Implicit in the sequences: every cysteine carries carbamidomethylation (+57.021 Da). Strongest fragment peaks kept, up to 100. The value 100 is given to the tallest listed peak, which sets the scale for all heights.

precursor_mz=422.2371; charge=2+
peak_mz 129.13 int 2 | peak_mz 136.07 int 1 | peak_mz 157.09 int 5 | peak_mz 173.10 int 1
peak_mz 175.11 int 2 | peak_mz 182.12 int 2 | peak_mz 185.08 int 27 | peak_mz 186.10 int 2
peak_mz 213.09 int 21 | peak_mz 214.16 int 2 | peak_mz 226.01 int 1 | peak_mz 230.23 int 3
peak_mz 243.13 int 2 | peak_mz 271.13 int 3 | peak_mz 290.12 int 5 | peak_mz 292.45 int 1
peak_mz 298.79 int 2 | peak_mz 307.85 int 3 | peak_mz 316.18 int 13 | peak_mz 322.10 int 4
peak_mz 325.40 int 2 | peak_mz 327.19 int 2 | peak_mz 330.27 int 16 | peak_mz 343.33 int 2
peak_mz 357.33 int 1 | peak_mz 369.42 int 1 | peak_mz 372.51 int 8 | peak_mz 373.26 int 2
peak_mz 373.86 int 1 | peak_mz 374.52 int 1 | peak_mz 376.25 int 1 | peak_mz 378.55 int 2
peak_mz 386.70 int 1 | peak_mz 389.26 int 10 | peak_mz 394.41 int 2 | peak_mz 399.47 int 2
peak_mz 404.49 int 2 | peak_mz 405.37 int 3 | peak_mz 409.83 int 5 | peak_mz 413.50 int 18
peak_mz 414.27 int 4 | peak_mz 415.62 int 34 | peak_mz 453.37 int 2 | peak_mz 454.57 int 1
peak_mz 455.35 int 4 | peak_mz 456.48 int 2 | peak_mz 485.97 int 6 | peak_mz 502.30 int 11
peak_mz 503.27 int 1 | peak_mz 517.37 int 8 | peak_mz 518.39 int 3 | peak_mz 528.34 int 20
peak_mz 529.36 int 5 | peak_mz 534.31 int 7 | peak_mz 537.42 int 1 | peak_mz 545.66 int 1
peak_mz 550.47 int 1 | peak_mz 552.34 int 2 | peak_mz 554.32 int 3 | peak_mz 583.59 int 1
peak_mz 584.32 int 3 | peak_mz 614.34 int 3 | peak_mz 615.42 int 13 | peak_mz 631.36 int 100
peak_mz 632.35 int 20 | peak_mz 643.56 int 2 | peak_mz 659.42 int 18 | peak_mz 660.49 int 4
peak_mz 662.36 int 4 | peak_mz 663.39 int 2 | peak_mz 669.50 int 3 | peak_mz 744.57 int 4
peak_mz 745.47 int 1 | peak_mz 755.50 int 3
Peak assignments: 290.12 is y2 +DR; 389.26 is y3 +V; 517.37 is y4 +Q; 631.36 is y5 +N; 316.18 is y5^2; 744.57 is y6 +L; 213.09 is b2 +VL; 327.19 is b3 +N; 455.35 is b4 +Q; 554.32 is b5 +V; 669.50 is b6 +D; 157.09 is y1-18; 614.34 is y5-17; 185.08 is a2; 413.50 is prec-18^2; 518.39 is y4 isotope; 632.35 is y5 isotope; 745.47 is y6 isotope
Best hit: VLNQVDR
Match confidence: high, 99%
Modifications: none | Chemical formula: C35H62N12O12 | Calculated monoisotopic mass: 842.4610 Da | Precursor mass error: -1.6 ppm | Bonds covered: 6 of 6 | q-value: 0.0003 | Protein match: Protein YukE (yukE, C0SP85) | Protein's organism: Bacillus subtilis | Termini: one end was not made by the enzyme | Order taken from the database: none

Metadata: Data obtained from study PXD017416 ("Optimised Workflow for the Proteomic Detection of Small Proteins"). Organism: Bacillus subtilis subsp. subtilis str. 168. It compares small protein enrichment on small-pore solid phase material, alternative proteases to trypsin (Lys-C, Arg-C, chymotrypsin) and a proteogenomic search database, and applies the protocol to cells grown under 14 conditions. Sample details: strain: 168 trp+; material: cells (intracellular proteins); extract: Arg-C digest; method: LTQ Orbitrap Elite, CID. Proteins were subjected to digestion with trypsin. Fragmented by CID. Fragment masses are of low resolution, good to about 0.5 m/z.